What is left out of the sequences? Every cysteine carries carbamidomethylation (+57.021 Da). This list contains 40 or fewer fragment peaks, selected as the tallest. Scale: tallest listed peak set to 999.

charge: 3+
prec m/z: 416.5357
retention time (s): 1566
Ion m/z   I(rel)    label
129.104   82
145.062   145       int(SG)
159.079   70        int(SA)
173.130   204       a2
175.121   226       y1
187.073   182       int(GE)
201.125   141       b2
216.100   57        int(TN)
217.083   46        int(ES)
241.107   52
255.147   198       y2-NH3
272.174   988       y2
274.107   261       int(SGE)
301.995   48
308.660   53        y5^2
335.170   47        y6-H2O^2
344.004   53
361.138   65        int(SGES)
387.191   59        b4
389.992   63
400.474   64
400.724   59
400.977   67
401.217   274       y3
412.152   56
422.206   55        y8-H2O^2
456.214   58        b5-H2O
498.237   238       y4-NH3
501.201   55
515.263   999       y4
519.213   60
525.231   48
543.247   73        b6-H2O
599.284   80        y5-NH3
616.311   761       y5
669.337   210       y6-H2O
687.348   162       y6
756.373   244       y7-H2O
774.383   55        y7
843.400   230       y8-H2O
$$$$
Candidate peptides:
1. ISGESSATNEPR - 0.99
Monoisotopic mass: 1246.5790 Da
Mass error: +5.1 ppm
Share of listed intensity explained: 90%
Species: Homo sapiens
Order not shown by the fragments: I1-S2, G3-E4

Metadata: Sample organism: Homo sapiens. Proteins were proteolysed with trypsin. Fragmentation | HCD.